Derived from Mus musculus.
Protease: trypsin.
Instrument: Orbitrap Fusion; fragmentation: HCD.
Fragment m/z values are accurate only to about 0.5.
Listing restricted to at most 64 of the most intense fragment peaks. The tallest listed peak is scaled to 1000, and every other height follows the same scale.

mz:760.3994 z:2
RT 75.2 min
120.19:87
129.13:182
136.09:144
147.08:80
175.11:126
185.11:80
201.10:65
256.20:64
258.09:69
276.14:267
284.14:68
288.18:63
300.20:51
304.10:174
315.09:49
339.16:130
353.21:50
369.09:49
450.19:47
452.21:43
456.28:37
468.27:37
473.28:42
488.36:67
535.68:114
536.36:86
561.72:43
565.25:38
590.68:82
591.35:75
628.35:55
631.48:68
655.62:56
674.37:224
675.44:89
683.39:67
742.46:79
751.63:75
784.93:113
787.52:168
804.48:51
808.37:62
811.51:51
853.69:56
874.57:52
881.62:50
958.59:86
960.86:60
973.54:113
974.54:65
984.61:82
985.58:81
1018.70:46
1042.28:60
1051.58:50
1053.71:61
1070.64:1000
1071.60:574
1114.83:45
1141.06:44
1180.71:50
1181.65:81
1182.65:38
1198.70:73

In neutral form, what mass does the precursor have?
From (m/z − 1.00728) × 2 we get 1518.784 Da.

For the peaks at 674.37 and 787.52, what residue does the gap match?
Observed difference: 113.15. Matching residue: leucine or isoleucine (L/I). Residue mass: 113.08.

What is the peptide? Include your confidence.
1. SSFQPWLGETVLR (near certain)

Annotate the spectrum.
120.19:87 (immonium F)
129.13:182 (unassigned)
136.09:144 (unassigned)
147.08:80 (a2)
175.11:126 (b2 or y1)
185.11:80 (unassigned)
201.10:65 (unassigned)
256.20:64 (unassigned)
258.09:69 (unassigned)
276.14:267 (unassigned)
284.14:68 (unassigned)
288.18:63 (y2)
300.20:51 (unassigned)
304.10:174 (b3-H2O)
315.09:49 (unassigned)
339.16:130 (unassigned)
353.21:50 (unassigned)
369.09:49 (unassigned)
450.19:47 (b4)
452.21:43 (unassigned)
456.28:37 (unassigned)
468.27:37 (unassigned)
473.28:42 (unassigned)
488.36:67 (y4)
535.68:114 (y9²⁺)
536.36:86 (unassigned)
561.72:43 (unassigned)
565.25:38 (unassigned)
590.68:82 (unassigned)
591.35:75 (unassigned)
628.35:55 (unassigned)
631.48:68 (unassigned)
655.62:56 (unassigned)
674.37:224 (y6)
675.44:89 (y6 isotope)
683.39:67 (unassigned)
742.46:79 (unassigned)
751.63:75 (unassigned)
784.93:113 (unassigned)
787.52:168 (y7)
804.48:51 (unassigned)
808.37:62 (unassigned)
811.51:51 (unassigned)
853.69:56 (unassigned)
874.57:52 (unassigned)
881.62:50 (unassigned)
958.59:86 (unassigned)
960.86:60 (unassigned)
973.54:113 (y8)
974.54:65 (y8 isotope)
984.61:82 (unassigned)
985.58:81 (unassigned)
1018.70:46 (unassigned)
1042.28:60 (unassigned)
1051.58:50 (unassigned)
1053.71:61 (unassigned)
1070.64:1000 (y9)
1071.60:574 (y9 isotope)
1114.83:45 (unassigned)
1141.06:44 (unassigned)
1180.71:50 (y10-H2O)
1181.65:81 (y10-NH3)
1182.65:38 (y10-NH3 isotope)
1198.70:73 (y10)

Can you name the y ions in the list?
y2, y4, y6, y7, y8, y9 and y10.